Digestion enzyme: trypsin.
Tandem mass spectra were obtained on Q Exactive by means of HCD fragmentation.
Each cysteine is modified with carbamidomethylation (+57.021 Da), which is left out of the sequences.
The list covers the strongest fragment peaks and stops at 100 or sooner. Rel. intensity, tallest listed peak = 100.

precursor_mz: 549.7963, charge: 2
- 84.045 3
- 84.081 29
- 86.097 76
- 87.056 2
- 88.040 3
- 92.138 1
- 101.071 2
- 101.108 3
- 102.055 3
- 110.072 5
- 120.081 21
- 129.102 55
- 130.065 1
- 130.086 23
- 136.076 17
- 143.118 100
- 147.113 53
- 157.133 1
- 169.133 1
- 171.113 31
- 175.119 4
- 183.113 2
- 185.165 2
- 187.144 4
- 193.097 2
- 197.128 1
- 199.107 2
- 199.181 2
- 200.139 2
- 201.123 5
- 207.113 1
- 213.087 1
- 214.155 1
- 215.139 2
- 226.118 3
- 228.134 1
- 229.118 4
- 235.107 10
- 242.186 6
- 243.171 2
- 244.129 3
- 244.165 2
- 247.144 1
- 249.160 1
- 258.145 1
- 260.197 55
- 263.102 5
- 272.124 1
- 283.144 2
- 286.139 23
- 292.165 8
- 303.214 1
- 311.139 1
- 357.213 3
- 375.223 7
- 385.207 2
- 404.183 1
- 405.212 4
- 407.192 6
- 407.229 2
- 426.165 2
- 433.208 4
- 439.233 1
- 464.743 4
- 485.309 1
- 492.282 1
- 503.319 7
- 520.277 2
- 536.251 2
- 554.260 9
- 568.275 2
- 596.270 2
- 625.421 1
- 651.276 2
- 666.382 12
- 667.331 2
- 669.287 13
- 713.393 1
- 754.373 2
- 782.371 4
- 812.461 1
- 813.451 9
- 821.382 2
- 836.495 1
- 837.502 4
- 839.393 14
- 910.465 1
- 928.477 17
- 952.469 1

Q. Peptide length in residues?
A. Peptide length = 9 residues.

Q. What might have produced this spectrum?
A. GLDFYKDIK
Confidence: near certain, 99%
Could also be: none

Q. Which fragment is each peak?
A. 147.113 y1, 260.197 y2, 375.223 y3, 503.319 y4, 666.382 y5, 813.451 y6, 407.229 y6(2+), 928.477 y7, 464.743 y7(2+), 171.113 b2, 286.139 b3, 433.208 b4, 596.270 b5, 839.393 b7, 952.469 b8, 129.102 y1-H2O, 130.086 y1-NH3, 242.186 y2-H2O, 243.171 y2-NH3, 357.213 y3-H2O, 485.309 y4-H2O, 910.465 y7-H2O, 821.382 b7-H2O, 143.118 a2, 258.145 a3, 405.212 a4, 568.275 a5, 201.123 int(LD-CO), 229.118 int(LD), 235.107 int(DF-CO), 244.129 int(KD), 263.102 int(DF), 283.144 int(FY-CO), 292.165 int(YK), 311.139 int(FY), 407.192 int(YKD), 426.165 int(DFY), 439.233 int(FYK), 520.277 int(YKDI), 554.260 int(DFYK), 84.081 immonium K-NH3, 86.097 immonium L/I, 88.040 immonium D, 101.108 immonium K, 120.081 immonium F, 136.076 immonium Y

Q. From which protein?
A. Glycogen synthase (glgA, A3DC42, Acetivibrio thermocellus), residues 152 to 160.